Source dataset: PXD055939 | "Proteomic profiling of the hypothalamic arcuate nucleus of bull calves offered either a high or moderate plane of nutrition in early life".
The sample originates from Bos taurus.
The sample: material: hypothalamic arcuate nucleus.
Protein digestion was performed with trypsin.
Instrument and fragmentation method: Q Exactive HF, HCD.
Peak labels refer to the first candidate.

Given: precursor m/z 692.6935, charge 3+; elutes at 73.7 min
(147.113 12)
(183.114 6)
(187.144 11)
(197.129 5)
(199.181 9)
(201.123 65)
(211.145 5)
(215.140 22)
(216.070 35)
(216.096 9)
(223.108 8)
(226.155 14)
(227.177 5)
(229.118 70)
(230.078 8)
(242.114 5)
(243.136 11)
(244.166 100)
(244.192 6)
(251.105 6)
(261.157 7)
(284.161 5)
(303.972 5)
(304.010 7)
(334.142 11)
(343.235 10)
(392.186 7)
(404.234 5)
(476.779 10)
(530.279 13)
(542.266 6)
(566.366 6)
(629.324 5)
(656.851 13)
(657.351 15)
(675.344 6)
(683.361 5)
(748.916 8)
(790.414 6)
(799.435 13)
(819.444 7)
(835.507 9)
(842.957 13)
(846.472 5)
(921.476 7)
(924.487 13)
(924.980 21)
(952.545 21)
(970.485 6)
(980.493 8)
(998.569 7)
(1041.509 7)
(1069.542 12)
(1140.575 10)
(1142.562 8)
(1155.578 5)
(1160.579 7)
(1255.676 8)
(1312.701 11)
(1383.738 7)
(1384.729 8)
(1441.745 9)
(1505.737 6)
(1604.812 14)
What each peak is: y2 = 244.166 | b2 = 229.118 | a2 = 201.123 | internal-TL = 215.140 | y11 2+ 13C = 657.351 | y2-H2O = 226.155 | y14 2+ = 799.435 | y16 2+ = 924.487 | y15 2+ = 842.957 | y11 2+ = 656.851 | y1 = 147.113 | internal-TL-CO = 187.144 | internal-EL = 243.136 | y11 = 1312.701 | y3 = 343.235 | internal-LL-CO = 199.181 | y7 = 835.507 | y17-NH3 2+ = 980.493 | y13 2+ = 748.916 | y10 = 1255.676 | internal-YS-CO = 223.108 | y12 = 1383.738 | y8 = 998.569 | b3 = 392.186 | internal-YS = 251.105 | b6-H2O = 675.344 | internal-VP = 197.129 | y12-H2O 2+ = 683.361 | internal-LL = 227.177
Sequence: VEYSTLAGEQYHELLVPK
Confidence: almost certain
Theoretical neutral mass: 2075.0575 Da; Matched intensity: 61%; Cleavages seen: 12 of 17; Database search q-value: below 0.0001; Neutral mass: 2075.059 Da; Order not shown by the fragments: V1-E2, E9-Q10, H12-L15